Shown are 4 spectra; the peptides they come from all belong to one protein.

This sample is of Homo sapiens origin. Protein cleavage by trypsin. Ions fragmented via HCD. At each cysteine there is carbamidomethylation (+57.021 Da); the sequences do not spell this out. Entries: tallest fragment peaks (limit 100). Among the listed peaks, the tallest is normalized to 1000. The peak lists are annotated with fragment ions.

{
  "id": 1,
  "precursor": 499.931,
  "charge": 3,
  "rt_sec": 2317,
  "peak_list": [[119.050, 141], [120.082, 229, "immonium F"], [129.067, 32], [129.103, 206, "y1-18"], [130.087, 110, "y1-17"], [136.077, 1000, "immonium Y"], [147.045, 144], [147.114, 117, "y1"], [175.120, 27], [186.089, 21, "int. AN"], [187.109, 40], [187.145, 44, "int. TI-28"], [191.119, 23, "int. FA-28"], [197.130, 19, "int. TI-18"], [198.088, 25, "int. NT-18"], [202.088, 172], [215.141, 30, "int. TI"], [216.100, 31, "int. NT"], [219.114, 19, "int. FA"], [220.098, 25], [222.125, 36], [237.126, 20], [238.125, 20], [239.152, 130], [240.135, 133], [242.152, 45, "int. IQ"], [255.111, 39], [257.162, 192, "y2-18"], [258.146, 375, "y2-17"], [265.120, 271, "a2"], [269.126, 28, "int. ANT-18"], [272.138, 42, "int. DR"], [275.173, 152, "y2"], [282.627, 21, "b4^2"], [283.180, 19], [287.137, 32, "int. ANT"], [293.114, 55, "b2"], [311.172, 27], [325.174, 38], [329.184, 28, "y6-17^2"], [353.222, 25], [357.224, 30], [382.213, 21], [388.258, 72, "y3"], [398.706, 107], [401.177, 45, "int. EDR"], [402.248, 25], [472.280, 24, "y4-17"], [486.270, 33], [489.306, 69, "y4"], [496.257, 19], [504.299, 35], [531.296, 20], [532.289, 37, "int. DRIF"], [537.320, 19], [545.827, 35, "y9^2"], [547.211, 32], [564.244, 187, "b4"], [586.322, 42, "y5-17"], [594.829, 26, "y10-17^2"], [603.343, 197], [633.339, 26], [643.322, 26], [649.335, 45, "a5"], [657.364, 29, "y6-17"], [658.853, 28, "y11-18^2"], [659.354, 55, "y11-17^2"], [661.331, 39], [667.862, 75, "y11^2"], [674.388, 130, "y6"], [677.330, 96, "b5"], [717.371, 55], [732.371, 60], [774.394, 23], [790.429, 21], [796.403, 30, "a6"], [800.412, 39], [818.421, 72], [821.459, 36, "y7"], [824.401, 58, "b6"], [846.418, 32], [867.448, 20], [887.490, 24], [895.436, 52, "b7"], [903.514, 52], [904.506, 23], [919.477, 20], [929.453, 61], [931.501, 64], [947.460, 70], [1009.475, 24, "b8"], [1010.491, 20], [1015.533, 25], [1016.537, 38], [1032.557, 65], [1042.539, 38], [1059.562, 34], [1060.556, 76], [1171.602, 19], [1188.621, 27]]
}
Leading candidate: YEDRIFANTIQK (confidence 99%)

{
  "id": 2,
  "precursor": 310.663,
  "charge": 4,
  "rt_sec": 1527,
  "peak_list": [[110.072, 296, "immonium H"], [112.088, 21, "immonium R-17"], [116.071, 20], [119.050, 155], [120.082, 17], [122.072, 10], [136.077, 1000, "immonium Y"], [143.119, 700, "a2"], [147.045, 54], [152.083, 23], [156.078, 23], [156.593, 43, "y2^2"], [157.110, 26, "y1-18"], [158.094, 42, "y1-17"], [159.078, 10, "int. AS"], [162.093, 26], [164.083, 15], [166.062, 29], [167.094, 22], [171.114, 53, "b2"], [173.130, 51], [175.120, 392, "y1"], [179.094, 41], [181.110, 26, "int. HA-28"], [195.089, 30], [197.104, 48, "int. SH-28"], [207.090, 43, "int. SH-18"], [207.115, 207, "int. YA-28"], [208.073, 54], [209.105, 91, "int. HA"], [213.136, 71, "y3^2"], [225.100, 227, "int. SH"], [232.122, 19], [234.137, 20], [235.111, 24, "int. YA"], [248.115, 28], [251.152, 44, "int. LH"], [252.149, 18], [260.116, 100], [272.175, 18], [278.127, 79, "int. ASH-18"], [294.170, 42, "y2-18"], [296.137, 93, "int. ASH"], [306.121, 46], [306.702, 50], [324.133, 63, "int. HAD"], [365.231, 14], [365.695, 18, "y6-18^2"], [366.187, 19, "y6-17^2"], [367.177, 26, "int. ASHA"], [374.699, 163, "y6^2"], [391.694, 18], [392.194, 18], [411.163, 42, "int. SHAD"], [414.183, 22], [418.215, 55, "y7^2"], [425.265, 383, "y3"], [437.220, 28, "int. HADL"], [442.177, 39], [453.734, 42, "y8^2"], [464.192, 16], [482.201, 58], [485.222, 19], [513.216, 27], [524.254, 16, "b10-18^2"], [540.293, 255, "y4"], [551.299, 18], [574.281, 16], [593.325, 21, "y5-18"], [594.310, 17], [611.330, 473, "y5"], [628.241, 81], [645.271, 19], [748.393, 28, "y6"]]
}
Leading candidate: GLYASHADLHR (confidence 99%)

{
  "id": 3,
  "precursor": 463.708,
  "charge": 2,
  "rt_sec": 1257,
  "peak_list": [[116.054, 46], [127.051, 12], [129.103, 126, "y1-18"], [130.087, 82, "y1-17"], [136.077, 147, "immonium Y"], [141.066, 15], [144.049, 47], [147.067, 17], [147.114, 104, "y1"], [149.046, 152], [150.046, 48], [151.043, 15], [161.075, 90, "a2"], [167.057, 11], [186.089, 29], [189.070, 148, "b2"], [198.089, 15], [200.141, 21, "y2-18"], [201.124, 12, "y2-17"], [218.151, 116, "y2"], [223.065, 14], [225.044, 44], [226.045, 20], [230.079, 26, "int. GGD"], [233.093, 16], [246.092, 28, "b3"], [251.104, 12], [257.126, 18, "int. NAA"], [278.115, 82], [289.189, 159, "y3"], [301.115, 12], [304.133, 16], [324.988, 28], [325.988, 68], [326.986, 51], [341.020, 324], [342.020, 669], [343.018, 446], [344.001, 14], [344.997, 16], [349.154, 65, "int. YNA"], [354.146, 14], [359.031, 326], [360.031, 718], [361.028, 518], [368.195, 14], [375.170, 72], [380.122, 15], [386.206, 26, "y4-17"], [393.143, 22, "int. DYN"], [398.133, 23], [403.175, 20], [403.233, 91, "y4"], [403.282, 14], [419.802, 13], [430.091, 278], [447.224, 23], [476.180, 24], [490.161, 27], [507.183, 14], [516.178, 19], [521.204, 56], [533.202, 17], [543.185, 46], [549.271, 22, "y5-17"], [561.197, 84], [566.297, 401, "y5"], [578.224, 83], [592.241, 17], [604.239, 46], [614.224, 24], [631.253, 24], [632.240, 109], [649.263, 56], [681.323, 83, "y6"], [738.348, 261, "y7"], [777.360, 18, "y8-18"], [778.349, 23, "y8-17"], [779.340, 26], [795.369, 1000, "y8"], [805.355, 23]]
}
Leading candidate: MGGDYNAAK (confidence 99%)

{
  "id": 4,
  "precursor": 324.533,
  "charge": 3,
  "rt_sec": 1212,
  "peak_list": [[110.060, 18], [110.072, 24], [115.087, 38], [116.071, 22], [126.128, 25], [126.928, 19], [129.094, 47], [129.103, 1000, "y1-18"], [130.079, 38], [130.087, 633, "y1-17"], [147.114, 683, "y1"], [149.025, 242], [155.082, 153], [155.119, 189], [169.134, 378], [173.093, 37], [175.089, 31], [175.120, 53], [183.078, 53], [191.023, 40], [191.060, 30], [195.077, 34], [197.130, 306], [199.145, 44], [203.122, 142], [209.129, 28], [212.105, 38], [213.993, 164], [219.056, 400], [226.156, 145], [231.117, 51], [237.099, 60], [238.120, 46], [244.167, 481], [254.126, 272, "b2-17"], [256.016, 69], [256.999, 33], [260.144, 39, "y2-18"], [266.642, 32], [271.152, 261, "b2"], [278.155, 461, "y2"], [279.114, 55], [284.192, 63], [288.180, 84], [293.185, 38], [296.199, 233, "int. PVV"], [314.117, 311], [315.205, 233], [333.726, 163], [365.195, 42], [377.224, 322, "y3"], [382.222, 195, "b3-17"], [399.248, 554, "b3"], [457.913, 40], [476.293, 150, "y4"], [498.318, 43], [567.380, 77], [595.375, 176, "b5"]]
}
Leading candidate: NRKPVVMK (confidence 99%)

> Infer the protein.
Ectonucleoside triphosphate diphosphohydrolase 4 (ENTPD4, Q9Y227).

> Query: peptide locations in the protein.
NRKPVVMK (127-134), YEDRIFANTIQK (337-348), MGGDYNAAK (444-452), GLYASHADLHR (475-485).

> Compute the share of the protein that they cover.
The peptides include 40 of the 616 residues of the protein (6%).